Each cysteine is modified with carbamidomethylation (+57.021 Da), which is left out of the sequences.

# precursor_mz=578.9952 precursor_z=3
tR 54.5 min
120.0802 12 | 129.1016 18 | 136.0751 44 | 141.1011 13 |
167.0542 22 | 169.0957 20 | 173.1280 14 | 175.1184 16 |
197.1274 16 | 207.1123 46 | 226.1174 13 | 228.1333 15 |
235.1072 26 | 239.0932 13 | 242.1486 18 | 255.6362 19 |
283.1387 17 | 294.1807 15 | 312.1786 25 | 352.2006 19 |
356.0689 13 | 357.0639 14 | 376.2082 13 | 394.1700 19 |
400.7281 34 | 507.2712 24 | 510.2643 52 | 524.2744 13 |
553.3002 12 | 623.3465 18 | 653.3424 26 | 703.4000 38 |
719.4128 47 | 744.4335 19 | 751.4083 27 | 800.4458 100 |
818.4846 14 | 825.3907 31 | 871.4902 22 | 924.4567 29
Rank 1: VQGPQIQIAPPVTSATK, high, 99%
Mods: none
Chemical formula: C77H131N21O24
Monoisotopic mass: 1733.9676 Da
Precursor mass error: -2.2 ppm
Bonds covered: 8 of 16
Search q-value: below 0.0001
Source protein: Uncharacterized protein (NITMOv2_0568, A0A0K2G824)
Position in protein: 98-114
Species: Nitrospira moscoviensis
Observed mass: 1733.964 Da
Order taken from the database: V1-Q2, G3-Q5, P11-V12, T13-K17
Labelled peaks: 800.4458 y8, 510.2643 b5, 703.4000 y7, 400.7281 y8++, 751.4083 b7, 507.2712 y5, 871.4902 y9, 352.2006 y7++, 129.1016 y1-H2O, 623.3465 b6, 283.1387 int(QGP), 294.1807 int(PPV), 228.1333 b2

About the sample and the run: The sample under study is from Nitrospira moscoviensis. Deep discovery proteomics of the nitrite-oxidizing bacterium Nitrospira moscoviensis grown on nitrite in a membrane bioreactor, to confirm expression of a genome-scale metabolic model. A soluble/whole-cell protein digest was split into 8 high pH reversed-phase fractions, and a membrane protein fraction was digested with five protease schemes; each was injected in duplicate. The sample: run type: fraction series; strain: M-1; genome: NZ_CP011801.1; material: cells; medium: NOB mineral salts medium with nitrite; setting: membrane bioreactor, steady state; extract: soluble protein fraction, high pH reversed-phase fractionated; fraction: high pH fraction 8. Digest: trypsin. Spectra from Q Exactive.